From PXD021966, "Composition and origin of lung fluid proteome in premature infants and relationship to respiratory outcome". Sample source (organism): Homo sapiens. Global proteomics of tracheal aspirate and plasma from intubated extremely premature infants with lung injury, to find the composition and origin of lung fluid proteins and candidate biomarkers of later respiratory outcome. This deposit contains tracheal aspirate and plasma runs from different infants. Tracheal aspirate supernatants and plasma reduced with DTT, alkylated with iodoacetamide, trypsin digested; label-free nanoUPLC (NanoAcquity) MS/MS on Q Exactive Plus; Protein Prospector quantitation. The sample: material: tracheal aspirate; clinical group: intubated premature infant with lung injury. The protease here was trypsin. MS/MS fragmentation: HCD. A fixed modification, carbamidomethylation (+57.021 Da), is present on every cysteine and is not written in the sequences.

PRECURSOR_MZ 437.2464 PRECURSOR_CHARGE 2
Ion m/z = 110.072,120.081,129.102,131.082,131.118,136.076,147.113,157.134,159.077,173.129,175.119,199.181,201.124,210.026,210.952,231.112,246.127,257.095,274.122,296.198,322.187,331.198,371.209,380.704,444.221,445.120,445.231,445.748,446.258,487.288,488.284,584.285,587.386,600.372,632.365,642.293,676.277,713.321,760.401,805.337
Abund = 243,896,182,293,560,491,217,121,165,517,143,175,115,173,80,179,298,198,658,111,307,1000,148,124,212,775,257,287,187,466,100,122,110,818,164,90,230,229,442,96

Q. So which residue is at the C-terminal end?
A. K, that is, lysine.

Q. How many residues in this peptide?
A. 8 residues.

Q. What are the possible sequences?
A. LCLGVPSK
P(correct): 0.99
Other possibilities: -

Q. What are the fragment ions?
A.
y_1-H2O	129.102
y_1	147.113
a_2	246.127
b_2	274.122
y_3	331.198
y_7^2+	380.704
y_5	487.288
y_6	600.372
y_7	760.401

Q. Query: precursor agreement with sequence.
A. We calculate m/z 437.2468, so the error is -0.8 ppm.